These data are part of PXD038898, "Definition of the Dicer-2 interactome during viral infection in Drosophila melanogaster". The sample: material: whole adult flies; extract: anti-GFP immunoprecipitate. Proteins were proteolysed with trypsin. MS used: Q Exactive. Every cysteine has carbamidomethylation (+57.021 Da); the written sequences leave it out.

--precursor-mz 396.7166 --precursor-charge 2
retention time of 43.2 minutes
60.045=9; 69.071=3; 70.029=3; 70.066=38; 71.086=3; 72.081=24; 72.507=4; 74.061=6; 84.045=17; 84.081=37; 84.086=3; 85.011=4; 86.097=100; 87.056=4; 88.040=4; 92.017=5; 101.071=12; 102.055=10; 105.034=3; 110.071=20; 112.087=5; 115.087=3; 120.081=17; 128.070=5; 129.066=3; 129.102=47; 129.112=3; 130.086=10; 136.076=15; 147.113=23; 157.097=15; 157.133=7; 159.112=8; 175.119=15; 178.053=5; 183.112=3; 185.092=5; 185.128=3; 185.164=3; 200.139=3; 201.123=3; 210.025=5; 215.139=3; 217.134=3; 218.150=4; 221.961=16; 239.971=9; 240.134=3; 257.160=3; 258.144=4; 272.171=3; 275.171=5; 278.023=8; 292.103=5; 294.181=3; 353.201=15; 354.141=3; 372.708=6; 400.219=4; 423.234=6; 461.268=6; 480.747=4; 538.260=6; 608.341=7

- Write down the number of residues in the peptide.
  7 residues in total.

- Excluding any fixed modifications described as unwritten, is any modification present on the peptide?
  No, nothing to report.

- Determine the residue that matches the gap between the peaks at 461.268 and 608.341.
  The gap comes to 147.073. The residue that fits is phenylalanine (F), residue mass 147.068.

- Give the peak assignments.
  60.045 a1
70.066 imm P
72.081 imm V
84.045 imm Q-NH3
84.081 imm K-NH3
101.071 imm Q
120.081 imm F
129.102 y1-H2O
130.086 y1-NH3
147.113 y1
157.097 a2
185.092 b2
257.160 y2-H2O
258.144 y2-NH3
275.171 y2
353.201 y6^2+
461.268 y4
608.341 y5

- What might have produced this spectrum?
  SPFSVQK - 98%

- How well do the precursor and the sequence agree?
  Calculation gives m/z 396.7162, hence an error of +1.1 ppm.

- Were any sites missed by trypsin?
  Count: 0.

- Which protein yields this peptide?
  Paramyosin, short form (Prm, P35416), residues 100 to 106.

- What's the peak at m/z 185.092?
  Peak m/z 185.092 -> b2: the first 2 residues (SP), charge 1+.